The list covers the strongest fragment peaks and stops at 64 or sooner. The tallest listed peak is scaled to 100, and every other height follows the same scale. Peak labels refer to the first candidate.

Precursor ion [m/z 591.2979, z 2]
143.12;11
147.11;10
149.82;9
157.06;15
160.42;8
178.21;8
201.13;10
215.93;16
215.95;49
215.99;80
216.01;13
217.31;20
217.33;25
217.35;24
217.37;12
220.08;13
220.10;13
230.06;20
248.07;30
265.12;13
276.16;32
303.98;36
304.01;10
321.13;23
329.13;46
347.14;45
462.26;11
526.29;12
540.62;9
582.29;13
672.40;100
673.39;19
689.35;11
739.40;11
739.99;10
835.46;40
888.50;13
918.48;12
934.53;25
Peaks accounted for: y1+ (147.11) | internal LS (201.13) | a2+ (220.08) | b2-H2O+ (230.06) | b2+ (248.07) | b3-H2O+ (329.13) | b3+ (347.14) | y4+ (462.26) | internal PLSLD (526.29) | prec-H2O++ (582.29) | y6+ (672.40) | y7+ (835.46) | y8+ (934.53)
First choice: C[Carbamidomethyl]SVYPLSLDK
Estimated probability: 99%
Not ruled out: none
Modifications: carbamidomethylation on C1 | Formula: C52H84N12O17S | Monoisotopic mass: 1180.5798 Da | Mass error: +1.2 ppm | Intensity explained: 43% | Bond coverage: 5 of 9 | Neutral mass: 1180.581 Da

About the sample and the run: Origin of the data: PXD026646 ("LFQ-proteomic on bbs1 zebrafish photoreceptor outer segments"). organism=Danio rerio. The digest was prepared with trypsin. Run on Q Exactive HF, fragmented with HCD.